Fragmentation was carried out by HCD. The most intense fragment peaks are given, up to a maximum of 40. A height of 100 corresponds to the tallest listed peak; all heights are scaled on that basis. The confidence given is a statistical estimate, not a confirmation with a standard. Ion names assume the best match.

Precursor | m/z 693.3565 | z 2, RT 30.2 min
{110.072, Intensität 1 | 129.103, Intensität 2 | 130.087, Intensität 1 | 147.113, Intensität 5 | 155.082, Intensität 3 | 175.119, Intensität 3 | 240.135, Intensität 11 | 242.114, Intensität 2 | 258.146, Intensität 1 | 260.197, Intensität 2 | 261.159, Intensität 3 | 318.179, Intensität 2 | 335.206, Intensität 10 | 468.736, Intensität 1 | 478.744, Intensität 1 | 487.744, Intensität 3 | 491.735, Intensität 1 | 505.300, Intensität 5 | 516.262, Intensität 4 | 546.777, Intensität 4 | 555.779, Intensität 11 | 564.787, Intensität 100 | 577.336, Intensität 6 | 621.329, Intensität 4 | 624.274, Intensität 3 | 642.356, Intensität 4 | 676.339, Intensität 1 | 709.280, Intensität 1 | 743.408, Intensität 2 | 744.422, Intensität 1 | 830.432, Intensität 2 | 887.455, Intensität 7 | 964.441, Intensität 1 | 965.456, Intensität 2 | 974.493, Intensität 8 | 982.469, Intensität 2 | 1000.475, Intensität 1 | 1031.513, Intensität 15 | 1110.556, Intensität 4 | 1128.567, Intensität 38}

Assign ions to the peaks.
110.072,immonium H
129.103,y1-H2O+
130.087,y1-NH3+
147.113,y1+
155.082,int PG
240.135,b3-H2O+
242.114,int PGS
258.146,b3+
260.197,y2+
478.744,y10-H2O++
487.744,y10++
505.300,y5+
516.262,y11++
555.779,y12-H2O++
564.787,y12++
621.329,y13++
642.356,y6+
743.408,y7+
830.432,y8+
887.455,y9+
974.493,y10+
1031.513,y11+
1110.556,y12-H2O+
1128.567,y12+

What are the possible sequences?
{"GSLPGSGSTHGTSLK": "99%"}